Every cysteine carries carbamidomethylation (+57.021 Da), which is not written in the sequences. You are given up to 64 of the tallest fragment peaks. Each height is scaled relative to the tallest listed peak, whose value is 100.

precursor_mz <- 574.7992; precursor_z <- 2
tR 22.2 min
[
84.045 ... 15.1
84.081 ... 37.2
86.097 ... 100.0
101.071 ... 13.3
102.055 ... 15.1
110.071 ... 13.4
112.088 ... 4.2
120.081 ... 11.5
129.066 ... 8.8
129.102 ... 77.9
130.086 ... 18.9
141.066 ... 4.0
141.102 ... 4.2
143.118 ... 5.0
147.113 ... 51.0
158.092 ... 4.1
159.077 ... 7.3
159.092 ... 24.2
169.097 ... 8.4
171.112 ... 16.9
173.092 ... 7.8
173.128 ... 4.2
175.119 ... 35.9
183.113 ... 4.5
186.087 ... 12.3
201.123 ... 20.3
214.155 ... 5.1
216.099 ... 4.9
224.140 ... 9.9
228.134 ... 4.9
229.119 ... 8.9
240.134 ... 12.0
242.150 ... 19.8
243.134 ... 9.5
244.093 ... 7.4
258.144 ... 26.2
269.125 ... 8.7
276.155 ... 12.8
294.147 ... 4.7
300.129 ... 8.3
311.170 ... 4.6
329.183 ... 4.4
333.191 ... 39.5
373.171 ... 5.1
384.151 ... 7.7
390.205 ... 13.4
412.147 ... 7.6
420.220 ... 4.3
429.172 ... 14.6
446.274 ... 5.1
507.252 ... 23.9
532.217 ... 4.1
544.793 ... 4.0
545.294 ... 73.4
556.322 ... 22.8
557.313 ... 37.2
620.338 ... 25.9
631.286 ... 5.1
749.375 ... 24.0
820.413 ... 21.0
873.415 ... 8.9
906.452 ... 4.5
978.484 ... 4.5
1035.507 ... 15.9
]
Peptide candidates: {"LGGTAELSSSAR": "99%"}
Mass error: +0.5 ppm
Intensity explained: 36%
Bond coverage: 10 of 11
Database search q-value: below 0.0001
Protein: Sigma-54 dependent DNA-binding response regulator (MXAN_4785, Q1D326)
Protein positions: 265-276
Neutral mass: 1147.584 Da
Stretches of unproven order: S10-A11
Fragment matches: 175.119 is y1, 333.191 is y3, 420.220 is y4, 507.252 is y5, 620.338 is y6, 749.375 is y7, 820.413 is y8, 978.484 is y10, 1035.507 is y11, 171.112 is b2, 228.134 is b3, 329.183 is b4, 158.092 is y1-17, 311.170 is b4-18, 143.118 is a2, 216.099 is int GGT, 84.045 is imm. E-18, 86.097 is imm. L/I, 102.055 is imm. E, 112.088 is imm. R-17

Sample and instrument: The sample is from Myxococcus xanthus DK 1622. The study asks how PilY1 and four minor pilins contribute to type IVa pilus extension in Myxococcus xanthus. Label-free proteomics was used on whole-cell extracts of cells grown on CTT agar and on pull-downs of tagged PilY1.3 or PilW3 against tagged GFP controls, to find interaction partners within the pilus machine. The sample: strain: DK1622 derivative. Proteolysis: trypsin. Acquired on Q Exactive.